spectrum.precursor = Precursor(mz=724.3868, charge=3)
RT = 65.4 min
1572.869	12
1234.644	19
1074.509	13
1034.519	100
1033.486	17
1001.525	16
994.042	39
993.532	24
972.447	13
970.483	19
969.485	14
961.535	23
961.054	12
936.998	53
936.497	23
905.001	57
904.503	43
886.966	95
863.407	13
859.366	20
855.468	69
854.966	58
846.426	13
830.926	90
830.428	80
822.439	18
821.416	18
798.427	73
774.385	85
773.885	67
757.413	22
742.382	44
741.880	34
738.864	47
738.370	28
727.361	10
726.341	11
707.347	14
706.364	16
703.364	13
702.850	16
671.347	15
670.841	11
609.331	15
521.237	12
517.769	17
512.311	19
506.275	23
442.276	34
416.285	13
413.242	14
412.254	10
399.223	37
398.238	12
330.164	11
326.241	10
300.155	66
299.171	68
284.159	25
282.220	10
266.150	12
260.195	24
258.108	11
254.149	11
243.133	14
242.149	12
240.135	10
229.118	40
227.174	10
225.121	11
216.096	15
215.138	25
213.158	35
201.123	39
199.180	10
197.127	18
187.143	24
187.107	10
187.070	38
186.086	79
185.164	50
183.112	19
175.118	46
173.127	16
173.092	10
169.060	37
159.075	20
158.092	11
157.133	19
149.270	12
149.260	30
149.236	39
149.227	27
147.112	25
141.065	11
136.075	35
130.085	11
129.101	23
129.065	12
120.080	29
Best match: GQ[Deamidated]LVILAATNRPDSIDM[Oxidation]ALR
ID confidence: 30%
Next best: GQLVILAATNRPDSIDM[Oxidation]ALR at M+1, probability 15%
The 1 Da shift has two readings: isotope or deamidation.
Annotated peaks, taking the likeliest candidate:
- 175.118: y1
- 506.275: y4
- 821.416: y7
- 1033.486: y9
- 702.850: y12++
- 738.370: y13++
- 773.885: y14++
- 830.428: y15++
- 886.966: y16++
- 936.497: y17++
- 187.070: b2
- 300.155: b3
- 399.223: b4
- 512.311: b5
- 158.092: y1-NH3
- 442.276: y4-CH4SO
- 757.413: y7-CH4SO
- 706.364: y13-CH4SO++
- 741.880: y14-CH4SO++
- 798.427: y15-CH4SO++
- 854.966: y16-CH4SO++
- 904.503: y17-CH4SO++
- 169.060: b2-H2O
- 159.075: a2
- 326.241: int LVI
- 742.382: y14-CH4SO++ M+1
- 774.385: y14++ M+1
- 830.926: y15++ M+1
- 855.468: y16-CH4SO++ M+1
- 905.001: y17-CH4SO++ M+1

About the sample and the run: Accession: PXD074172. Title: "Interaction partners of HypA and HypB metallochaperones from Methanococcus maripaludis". Sample organism: Methanococcus maripaludis. Strep-tagged bait proteins purified on Strep-Tactin resin; bait-containing fractions combined and processed (some as gel bands); LC-MS/MS on Orbitrap Fusion Lumos. Experimental condition: material: Strep-Tactin affinity-purified protein complexes. Digestion enzyme: trypsin. Spectra from Orbitrap Fusion Lumos.